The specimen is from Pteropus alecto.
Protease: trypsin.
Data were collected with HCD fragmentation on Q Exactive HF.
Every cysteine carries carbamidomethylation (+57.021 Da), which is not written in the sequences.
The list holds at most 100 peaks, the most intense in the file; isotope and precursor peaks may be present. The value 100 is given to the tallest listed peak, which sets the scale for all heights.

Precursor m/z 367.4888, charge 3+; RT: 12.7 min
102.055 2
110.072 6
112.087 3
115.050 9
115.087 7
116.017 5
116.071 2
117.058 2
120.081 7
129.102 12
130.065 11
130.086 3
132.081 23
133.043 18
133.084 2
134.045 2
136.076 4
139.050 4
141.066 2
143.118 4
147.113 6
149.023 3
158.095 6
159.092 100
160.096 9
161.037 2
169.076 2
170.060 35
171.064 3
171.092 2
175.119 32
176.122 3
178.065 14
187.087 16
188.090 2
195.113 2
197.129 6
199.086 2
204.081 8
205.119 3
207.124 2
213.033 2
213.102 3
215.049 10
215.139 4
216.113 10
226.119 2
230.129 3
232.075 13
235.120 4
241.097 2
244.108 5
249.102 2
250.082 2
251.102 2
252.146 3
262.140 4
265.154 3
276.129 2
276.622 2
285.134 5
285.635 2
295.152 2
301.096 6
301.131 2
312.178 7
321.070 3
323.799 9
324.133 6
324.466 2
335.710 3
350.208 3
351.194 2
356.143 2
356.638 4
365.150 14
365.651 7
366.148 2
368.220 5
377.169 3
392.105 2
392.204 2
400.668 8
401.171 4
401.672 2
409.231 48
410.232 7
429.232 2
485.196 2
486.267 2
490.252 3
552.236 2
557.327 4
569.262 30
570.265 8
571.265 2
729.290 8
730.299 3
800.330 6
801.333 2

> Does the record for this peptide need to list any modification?
No.

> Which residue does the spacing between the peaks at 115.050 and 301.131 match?
Here the gap is 186.081, a match for tryptophan (W) with its residue mass of 186.079.

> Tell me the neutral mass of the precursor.
1099.445 Da, obtained as 3 × (m/z − 1.00728).

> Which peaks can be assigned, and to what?
110.07 [immonium H], 112.09 [immonium R-NH3], 115.05 [b2], 133.04 [immonium C(cam)], 134.05 [immonium C(cam) 13C], 158.10 [y1-NH3], 159.09 [immonium W], 160.10 [immonium W 13C], 175.12 [y1], 176.12 [y1 13C], 204.08 [AC-CO internal], 205.12 [y3++], 207.12 [PH-CO internal], 216.11 [GW-CO internal], 232.08 [AC internal], 235.12 [PH internal], 244.11 [GW internal], 276.62 [y4-NH3++], 285.13 [y4++], 285.64 [y4++ 13C], 295.15 [y2-NH3], 301.13 [b3], 312.18 [y2], 321.07 [CC internal], 356.64 [y5-NH3++], 365.15 [y5++], 365.65 [y5++ 13C], 392.11 [ACC internal], 392.20 [y3-NH3], 400.67 [y6++], 401.17 [y6++ 13C], 401.67 [y6++ 13C2], 409.23 [y3], 410.23 [y3 13C], 485.20 [y7-NH3++], 552.24 [y4-NH3], 569.26 [y4], 570.27 [y4 13C], 571.27 [y4 13C2], 729.29 [y5], 730.30 [y5 13C], 800.33 [y6], 801.33 [y6 13C]

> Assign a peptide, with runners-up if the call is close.
GGWACCPHR (firm, 99%)

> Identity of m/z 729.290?
The signal at m/z 729.290 corresponds to y5, namely the last 5 residues (CCPHR), charge 1+.

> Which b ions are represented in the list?
b2 and b3.

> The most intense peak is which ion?
The ion at m/z 159.092 is immonium W, corresponding to the immonium ion of tryptophan.

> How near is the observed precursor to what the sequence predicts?
A theoretical m/z of 367.4886 puts the error at +0.5 ppm.